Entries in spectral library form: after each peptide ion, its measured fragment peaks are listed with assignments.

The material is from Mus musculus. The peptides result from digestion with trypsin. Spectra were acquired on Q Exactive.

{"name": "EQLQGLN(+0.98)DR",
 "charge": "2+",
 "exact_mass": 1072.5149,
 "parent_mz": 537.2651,
 "mz_array": [100.113, 101.071, 102.055, 104.053, 110.072, 116.071, 120.081, 129.066, 129.102, 131.118, 136.076, 147.076, 147.113, 173.128, 175.119, 185.165, 186.088, 195.076, 212.103, 223.071, 225.123, 230.113, 240.098, 242.150, 258.108, 278.113, 290.146, 308.160, 325.188, 343.166, 353.182, 371.193, 387.162, 405.173, 463.738, 518.256, 558.299, 575.279, 590.291, 671.384, 686.309, 703.337, 781.385, 799.435, 816.420, 887.476],
 "intensity_array": [39, 23, 24, 5, 6, 5, 9, 38, 11, 9, 7, 27, 6, 6, 29, 14, 9, 6, 14, 6, 3, 7, 62, 17, 49, 5, 100, 6, 12, 8, 25, 7, 3, 49, 7, 13, 3, 90, 7, 3, 25, 45, 5, 6, 58, 3],
 "ion": ["", "imm(Q)", "a1", "", "", "", "", "", "", "", "", "", "", "", "y1", "", "int QG", "", "", "", "", "a2", "b2-H2O", "int QL", "b2", "", "y2", "", "", "y6-H2O(2+)", "b3-H2O", "b3", "y3-H2O", "y3", "y8-H2O(2+)", "y4", "", "y5", "", "", "y6-NH3", "y6", "", "", "y7", ""]}
Match probability: 0.99

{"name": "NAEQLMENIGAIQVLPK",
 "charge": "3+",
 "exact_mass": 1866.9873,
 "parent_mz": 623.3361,
 "mz_array": [129.103, 136.076, 147.113, 157.134, 158.092, 159.093, 165.055, 182.081, 186.087, 200.139, 226.082, 228.134, 242.150, 244.166, 253.118, 258.108, 261.090, 294.146, 313.189, 315.130, 329.146, 341.218, 349.234, 353.181, 357.249, 370.209, 375.132, 412.254, 443.189, 452.258, 456.318, 469.277, 528.279, 539.249, 554.367, 556.273, 567.349, 582.363, 584.376, 670.290, 687.312, 697.461, 768.497, 799.336, 816.354, 825.519, 827.526, 913.373, 930.398, 938.606],
 "intensity_array": [6, 10, 9, 4, 20, 4, 5, 18, 24, 12, 9, 9, 17, 62, 7, 7, 12, 4, 5, 11, 4, 15, 6, 4, 21, 8, 7, 6, 21, 5, 11, 23, 4, 8, 5, 35, 7, 15, 20, 7, 15, 21, 16, 7, 12, 100, 10, 8, 15, 7],
 "ion": ["y1-H2O", "", "y1", "", "a2", "", "", "", "b2", "int NI-CO", "", "int NI", "int QL", "y2", "", "int EQ", "int ME", "", "int AIQ", "b3", "int AEQ", "int IQV", "y6(2+)", "", "y3", "int GAIQ", "int MEN", "int AIQV", "b4", "", "y4", "", "a5", "b5-NH3", "", "b5", "y5-NH3", "", "y5", "b6-NH3", "b6", "y6", "y7", "b7-NH3", "b7", "y8", "", "b8-NH3", "b8", "y9"]}
Match probability: 0.99

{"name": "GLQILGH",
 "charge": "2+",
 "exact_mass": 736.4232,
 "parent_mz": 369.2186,
 "mz_array": [101.071, 110.072, 120.081, 143.118, 156.077, 167.093, 171.113, 175.120, 188.139, 195.088, 196.145, 197.129, 213.098, 229.144, 242.150, 271.177, 275.161, 284.166, 299.171, 308.172, 326.182, 337.222, 340.710, 352.152, 360.215, 394.248, 412.257, 439.266, 504.289, 550.299, 567.325],
 "intensity_array": [35, 11, 8, 100, 37, 3, 22, 1, 2, 4, 2, 5, 53, 5, 6, 1, 26, 2, 7, 1, 24, 1, 1, 2, 3, 2, 3, 15, 2, 18, 7],
 "ion": ["imm(Q)", "imm(H)", "", "a2", "y1", "", "b2", "", "", "y2-H2O", "", "", "y2", "", "int LQ", "a3", "", "y5(2+)", "b3", "y3-H2O", "y3", "", "y6(2+)", "", "precursor-H2O(2+)", "b4-H2O", "b4", "y4", "", "y5-NH3", "y5"]}
Match probability: 0.99

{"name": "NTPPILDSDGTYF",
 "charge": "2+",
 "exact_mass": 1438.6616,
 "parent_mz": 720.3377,
 "mz_array": [100.113, 110.072, 119.049, 120.081, 136.076, 143.082, 159.092, 166.086, 171.076, 188.103, 216.098, 237.123, 256.093, 262.150, 265.118, 280.202, 295.140, 308.197, 312.124, 329.149, 343.123, 366.129, 421.281, 439.717, 458.151, 507.250, 523.284, 536.308, 543.346, 618.358, 636.372, 680.411, 728.965, 738.369, 794.985, 851.023, 868.443, 878.425, 896.435, 909.035, 966.071, 1010.480, 1023.080, 1041.490, 1059.500, 1075.490, 1093.510, 1111.520, 1224.580],
 "intensity_array": [3, 2, 3, 29, 100, 5, 2, 25, 5, 13, 12, 3, 2, 3, 2, 4, 3, 14, 2, 21, 2, 2, 8, 3, 2, 4, 2, 13, 2, 2, 4, 3, 3, 7, 4, 3, 2, 18, 9, 2, 2, 2, 2, 3, 3, 2, 5, 3, 4],
 "ion": ["", "", "", "imm(F)", "imm(Y)", "", "", "y1", "", "a2", "b2", "int TY-CO", "", "", "int TY", "", "b3-H2O", "int PPI", "", "y2", "", "", "int PPIL", "", "", "", "b5", "int PPILD", "", "b6-H2O", "b6", "", "", "", "", "", "", "", "", "", "", "b10", "", "", "", "", "b11-H2O", "b11", "y11"]}
Match probability: 0.99